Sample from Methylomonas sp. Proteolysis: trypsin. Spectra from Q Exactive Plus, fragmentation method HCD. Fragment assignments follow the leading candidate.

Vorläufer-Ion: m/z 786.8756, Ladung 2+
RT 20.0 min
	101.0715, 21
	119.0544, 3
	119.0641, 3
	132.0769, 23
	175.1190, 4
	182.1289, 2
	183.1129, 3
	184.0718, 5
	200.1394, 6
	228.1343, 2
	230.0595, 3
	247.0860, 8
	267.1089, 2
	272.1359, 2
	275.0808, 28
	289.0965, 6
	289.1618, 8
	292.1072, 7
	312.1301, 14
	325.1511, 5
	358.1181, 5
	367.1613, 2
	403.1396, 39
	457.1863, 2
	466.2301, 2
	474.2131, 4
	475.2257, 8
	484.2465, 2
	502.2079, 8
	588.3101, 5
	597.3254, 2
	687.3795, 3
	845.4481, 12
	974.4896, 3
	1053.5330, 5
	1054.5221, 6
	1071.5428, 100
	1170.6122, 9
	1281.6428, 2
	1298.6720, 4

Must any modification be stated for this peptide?
Yes, carbamidomethylation on the N-terminus and carbamidomethylation on C2.

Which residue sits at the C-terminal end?
It is arginine (R).

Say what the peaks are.
175.1190 → y1
289.1618 → y2
475.2257 → y4
588.3101 → y5
687.3795 → y6
845.4481 → y8
974.4896 → y9
1071.5428 → y10
1170.6122 → y11
1298.6720 → y12
275.0808 → b2
403.1396 → b3
502.2079 → b4
272.1359 → y2-NH3
1053.5330 → y10-H2O
1054.5221 → y10-NH3
1281.6428 → y12-NH3
247.0860 → a2
474.2131 → a4
200.1394 → QV-CO internal
228.1343 → QV internal
289.0965 → C[Carbamidomethyl]Q internal
597.3254 → PEGTVI internal
101.0715 → imm. Q

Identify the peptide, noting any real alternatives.
[Carbamidomethyl]-GC[Carbamidomethyl]QVPEGTVIGENR (0.90)

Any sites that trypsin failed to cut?
None present.